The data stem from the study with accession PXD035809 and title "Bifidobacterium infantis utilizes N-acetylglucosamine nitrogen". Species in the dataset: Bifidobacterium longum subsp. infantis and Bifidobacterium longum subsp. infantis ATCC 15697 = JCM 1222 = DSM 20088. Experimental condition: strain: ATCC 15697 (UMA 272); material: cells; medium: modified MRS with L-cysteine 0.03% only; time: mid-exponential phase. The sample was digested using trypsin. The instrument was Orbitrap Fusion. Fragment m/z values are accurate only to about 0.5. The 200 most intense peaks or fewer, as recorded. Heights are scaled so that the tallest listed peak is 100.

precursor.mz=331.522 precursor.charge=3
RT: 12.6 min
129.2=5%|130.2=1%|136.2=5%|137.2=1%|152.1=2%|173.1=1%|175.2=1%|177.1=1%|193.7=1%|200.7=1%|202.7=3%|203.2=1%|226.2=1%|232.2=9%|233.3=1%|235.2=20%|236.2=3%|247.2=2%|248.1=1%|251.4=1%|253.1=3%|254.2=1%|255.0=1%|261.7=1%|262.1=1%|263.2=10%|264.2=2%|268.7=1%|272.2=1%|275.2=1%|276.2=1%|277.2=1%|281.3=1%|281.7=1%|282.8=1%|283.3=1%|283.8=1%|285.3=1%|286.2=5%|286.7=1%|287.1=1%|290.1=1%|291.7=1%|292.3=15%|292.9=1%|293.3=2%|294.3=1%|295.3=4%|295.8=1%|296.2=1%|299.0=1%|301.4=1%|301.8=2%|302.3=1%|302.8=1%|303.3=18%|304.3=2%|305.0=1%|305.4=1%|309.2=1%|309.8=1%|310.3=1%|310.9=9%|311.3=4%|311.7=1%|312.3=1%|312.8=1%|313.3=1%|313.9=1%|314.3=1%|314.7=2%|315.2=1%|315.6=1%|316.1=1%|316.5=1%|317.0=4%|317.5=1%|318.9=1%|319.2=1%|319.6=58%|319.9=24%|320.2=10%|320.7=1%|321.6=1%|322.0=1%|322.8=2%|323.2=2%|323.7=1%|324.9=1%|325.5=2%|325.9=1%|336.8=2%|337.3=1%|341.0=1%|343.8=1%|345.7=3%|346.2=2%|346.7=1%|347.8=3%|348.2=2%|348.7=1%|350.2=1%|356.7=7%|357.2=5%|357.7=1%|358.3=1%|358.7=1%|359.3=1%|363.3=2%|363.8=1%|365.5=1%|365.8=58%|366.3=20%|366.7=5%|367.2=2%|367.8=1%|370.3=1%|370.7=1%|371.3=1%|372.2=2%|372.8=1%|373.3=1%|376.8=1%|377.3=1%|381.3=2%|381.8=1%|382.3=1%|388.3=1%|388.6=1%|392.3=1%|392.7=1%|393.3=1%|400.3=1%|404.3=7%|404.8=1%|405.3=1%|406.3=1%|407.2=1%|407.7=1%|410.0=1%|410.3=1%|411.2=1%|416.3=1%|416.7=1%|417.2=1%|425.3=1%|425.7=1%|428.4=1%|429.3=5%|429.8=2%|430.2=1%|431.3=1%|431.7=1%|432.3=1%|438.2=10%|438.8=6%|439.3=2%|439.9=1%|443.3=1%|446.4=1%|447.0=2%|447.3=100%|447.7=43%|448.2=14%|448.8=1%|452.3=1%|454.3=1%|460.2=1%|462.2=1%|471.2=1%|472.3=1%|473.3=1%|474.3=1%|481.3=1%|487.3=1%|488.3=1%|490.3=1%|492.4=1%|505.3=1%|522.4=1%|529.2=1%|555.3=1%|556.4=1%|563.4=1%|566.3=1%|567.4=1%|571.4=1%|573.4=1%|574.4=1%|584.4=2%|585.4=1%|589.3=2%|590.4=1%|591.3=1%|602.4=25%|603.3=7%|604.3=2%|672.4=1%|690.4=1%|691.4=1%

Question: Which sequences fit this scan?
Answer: VYKPTTAGR
Probability: 0.99
Other contenders: nothing close

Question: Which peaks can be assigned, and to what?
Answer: y2+ at 232.2 | y3+ at 303.3 | y4+ at 404.3 | y4++ at 202.7 | y6+ at 602.4 | y6++ at 301.8 | y7++ at 365.8 | y8++ at 447.3 | b2+ at 263.2 | b5++ at 295.3 | b6++ at 345.7 | a2+ at 235.2 | imm. Y at 136.2 | y6+ M+1 at 603.3

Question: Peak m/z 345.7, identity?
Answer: It is b6++ at m/z 345.7: the first 6 residues (VYKPTT), charge 2+.

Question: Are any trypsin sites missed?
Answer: None were missed.

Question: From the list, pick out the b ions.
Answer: b2, b5 and b6.

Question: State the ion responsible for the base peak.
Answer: Assignment for m/z 447.3: y8++, i.e. the last 8 residues (YKPTTAGR), charge 2+.